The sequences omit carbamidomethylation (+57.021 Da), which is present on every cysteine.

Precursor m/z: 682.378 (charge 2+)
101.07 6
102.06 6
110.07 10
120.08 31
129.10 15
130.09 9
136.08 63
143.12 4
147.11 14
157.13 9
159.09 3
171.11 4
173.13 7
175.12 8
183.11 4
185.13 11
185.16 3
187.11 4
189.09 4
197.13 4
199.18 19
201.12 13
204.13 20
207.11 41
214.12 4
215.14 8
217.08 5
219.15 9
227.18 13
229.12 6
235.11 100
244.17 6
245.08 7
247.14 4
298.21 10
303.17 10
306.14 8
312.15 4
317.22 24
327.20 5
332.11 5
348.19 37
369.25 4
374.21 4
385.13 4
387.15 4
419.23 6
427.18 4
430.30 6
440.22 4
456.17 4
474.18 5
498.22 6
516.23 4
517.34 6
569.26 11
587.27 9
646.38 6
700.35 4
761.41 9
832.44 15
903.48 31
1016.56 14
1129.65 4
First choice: YALLAADESIIGK
Conf.: 0.99
Not ruled out: -
Modified residues: none
Calculated monoisotopic mass: 1362.7395 Da
Intensity explained: 74%
Residues the ladder does not order: Y1-A2
Identified fragments: imm. E = 102.06; y1-H2O = 129.10; y1-NH3 = 130.09; imm. Y = 136.08; internal IG-CO = 143.12; y1 = 147.11; internal AL-CO = 157.13; internal IG = 171.11; internal SI-CO = 173.13; internal SI-H2O = 183.11; internal AL = 185.13; y2-NH3 = 187.11; internal ES-CO = 189.09; internal LL-CO = 199.18; internal SI = 201.12; y2 = 204.13; a2 = 207.11; internal ES = 217.08; internal LL = 227.18; b2 = 235.11; internal DE = 245.08; internal ALL = 298.21; y3 = 317.22; internal DES = 332.11; b3 = 348.19; internal ALLA = 369.25; internal AADE = 387.15; y4 = 430.30; y5 = 517.34; y6 = 646.38; y7 = 761.41; y8 = 832.44; y9 = 903.48; y10 = 1016.56; y11 = 1129.65

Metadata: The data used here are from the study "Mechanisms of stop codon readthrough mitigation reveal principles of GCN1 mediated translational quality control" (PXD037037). Organisms in this study: Caenorhabditis elegans and Homo sapiens. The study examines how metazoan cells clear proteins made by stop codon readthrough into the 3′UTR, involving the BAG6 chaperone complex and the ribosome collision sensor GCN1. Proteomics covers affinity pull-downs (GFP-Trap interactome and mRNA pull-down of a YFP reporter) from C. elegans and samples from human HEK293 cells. Proteolytic enzyme: trypsin. Acquisition details: instrument Q Exactive HF, fragmentation HCD.